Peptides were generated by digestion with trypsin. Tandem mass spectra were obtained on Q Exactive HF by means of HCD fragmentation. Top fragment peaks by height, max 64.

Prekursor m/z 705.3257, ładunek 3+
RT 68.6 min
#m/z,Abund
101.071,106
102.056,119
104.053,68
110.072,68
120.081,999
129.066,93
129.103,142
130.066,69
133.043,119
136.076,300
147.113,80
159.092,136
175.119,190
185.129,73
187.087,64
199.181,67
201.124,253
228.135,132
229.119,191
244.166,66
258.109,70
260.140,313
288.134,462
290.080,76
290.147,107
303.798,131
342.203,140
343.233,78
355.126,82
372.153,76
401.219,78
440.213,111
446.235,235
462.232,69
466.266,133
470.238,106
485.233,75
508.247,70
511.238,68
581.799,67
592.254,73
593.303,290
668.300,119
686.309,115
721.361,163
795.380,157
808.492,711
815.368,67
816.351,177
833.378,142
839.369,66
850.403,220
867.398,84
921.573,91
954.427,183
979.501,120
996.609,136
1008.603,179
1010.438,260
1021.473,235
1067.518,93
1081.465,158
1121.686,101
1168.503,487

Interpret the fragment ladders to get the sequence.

Precursor m/z 705.3257 at 3+ works out to 2112.955 Da neutral mass.

y-ion series, C-terminus onward, starting at 19.018 (water plus a proton):
y1 175.119: +156.101 = R
y2 290.147: +115.028 = D
y? 446.235: +156.088 = possibly R, or G + V
y? 593.303: +147.068 = F
y? 721.361: +128.058 = Q
y? 850.403: +129.042 = E
y? 1010.438: +160.035 = C(+57.02)
y? 1081.465: +71.027 = A
y? 1168.503: +87.038 = S
Last y ion to whole peptide (MH+): 945.46 = residues not identified by this step

For the b series, read from the N-terminus and start from a proton (1.007):
b2 258.109: +257.102 = possibly A + W, or C(+57.02) + P, or E + Q
b3 372.153: +114.044 = N
b4 485.233: +113.080 = L/I
b6 686.309: +201.076 = possibly N + S
b7 833.378: +147.069 = F

Joining the ladders at b 833.378 and y 1168.503: 113.09 = L/I

Together the steps give [257.102 Da]NL[201.076 Da]FLSAC[+57.0215]EQF[156.088 Da]DR, with each open stretch written as its mass. L stands for leucine or isoleucine, which have the same mass.

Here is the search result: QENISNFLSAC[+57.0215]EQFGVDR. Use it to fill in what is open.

- QE: calculated 257.101, observed 257.102
- SN: calculated 201.075, observed 201.076
- GV: calculated 156.090, observed 156.088
The peptide's calculated mass is 2112.953 Da.

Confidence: almost certain
Labelled peaks: 175.119 y1+ | 290.147 y2+ | 446.235 y4+ | 593.303 y5+ | 721.361 y6+ | 850.403 y7+ | 1010.438 y8+ | 1081.465 y9+ | 1168.503 y10+ | 815.368 y14++ | 258.109 b2+ | 372.153 b3+ | 485.233 b4+ | 686.309 b6+ | 833.378 b7+ | 355.126 b3-NH3+ | 668.300 b6-H2O+ | 816.351 b7-NH3+ | 101.071 a1+ | 201.124 internal-IS | 228.135 internal-NI | 290.080 internal-C[+57.0215]E | 462.232 internal-ISNF | 102.056 immonium E | 120.081 immonium F | 133.043 immonium C(cam)